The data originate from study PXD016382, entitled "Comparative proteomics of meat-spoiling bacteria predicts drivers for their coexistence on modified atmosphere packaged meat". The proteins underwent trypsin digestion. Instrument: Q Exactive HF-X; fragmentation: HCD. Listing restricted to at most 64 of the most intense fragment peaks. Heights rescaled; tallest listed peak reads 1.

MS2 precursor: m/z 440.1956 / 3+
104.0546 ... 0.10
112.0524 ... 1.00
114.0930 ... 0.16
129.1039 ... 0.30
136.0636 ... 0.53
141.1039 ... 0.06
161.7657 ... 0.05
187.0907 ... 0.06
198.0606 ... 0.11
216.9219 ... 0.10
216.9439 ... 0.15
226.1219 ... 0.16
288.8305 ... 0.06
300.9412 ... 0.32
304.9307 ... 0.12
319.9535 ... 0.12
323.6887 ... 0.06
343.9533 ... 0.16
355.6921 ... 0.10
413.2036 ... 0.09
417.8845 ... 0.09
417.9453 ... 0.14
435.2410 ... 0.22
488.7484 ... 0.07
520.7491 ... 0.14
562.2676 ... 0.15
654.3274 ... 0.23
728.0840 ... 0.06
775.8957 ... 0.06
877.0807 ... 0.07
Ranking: {"M(+15.99)MSQDM(+15.99)KPYR": 0.50, "MM(+15.99)SQDM(+15.99)KPYR": 0.40}
Peak labels for the first candidate: 435.2410 [y3]; 355.6921 [y5++]; 413.2036 [y6++]; 520.7491 [y8++]; 323.6887 [y5-CH4SO++]; 488.7484 [y8-CH4SO++]; 104.0546 [immonium M]